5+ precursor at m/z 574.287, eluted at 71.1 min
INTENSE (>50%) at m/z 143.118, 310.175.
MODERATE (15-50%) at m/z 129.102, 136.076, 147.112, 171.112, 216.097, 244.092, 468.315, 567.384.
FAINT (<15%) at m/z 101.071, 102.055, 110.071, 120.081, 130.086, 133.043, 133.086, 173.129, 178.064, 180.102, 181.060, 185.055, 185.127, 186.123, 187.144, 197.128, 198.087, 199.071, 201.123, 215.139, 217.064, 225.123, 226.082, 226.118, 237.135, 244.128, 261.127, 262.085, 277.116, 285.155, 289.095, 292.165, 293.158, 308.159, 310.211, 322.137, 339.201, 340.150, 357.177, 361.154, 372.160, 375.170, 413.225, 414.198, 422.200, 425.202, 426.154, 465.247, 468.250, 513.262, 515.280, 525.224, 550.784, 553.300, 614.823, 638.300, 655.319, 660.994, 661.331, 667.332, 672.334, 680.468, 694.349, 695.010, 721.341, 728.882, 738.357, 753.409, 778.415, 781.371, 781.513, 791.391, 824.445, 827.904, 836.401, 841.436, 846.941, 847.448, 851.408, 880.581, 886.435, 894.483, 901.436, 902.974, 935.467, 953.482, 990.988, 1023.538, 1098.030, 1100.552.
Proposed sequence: GLNELM(+15.99)NVC(+57.02)QHVLDKFEASIKDYK
Confidence: secure
Formula: C125H199N33O40S2
Protein match: DNA-directed RNA polymerases I and III subunit RPAC2 (POLR1D, P0DPB6)
Neutral mass: 2866.399 Da
Peak labels:
101.071	imm Q
102.055	imm E
110.071	imm H
120.081	imm F
129.102	y1-H2O
130.086	y1-NH3
133.043	imm C(cam)
136.076	imm Y
143.118	a2
147.112	y1
171.112	b2
173.129	int(SI-CO)
201.123	int(SI)
216.097	int(NE-CO)
226.082	int(NE-H2O)
237.135	int(HV)
244.092	int(NE)
244.128	int(DK)
261.127	int(LM(+15.99))
262.085	int(M(+15.99)N)
277.116	int(FE)
285.155	b3
289.095	int(C(+57.02)Q)
292.165	y2-H2O
310.175	y2
357.177	int(LNE)
361.154	int(M(+15.99)NV)
414.198	b4
425.202	y3
426.154	int(C(+57.02)QH)
468.250	y8-H2O^2
525.224	int(VC(+57.02)QH)
550.784	y9^2
553.300	y4
614.823	y10^2
660.994	y16^3
672.334	y11^2
728.882	y12^2
753.409	y6
778.415	y13^2
824.445	y7
846.941	y14^2
847.448	y14^2 isotope
935.467	y8-H2O
953.482	y8
990.988	y16^2
1100.552	y9

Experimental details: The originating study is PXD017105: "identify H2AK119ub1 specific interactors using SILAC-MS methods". The specimen is from Homo sapiens. The sample: strain: HEK293T; material: nuclear extract pull-down; extract: mononucleosome pull-down, in-gel digest; bait: H2AK119ub1 mononucleosome and unmodified H2A mononucleosome mixed. Proteolysis: trypsin. These are HCD spectra acquired on Q Exactive.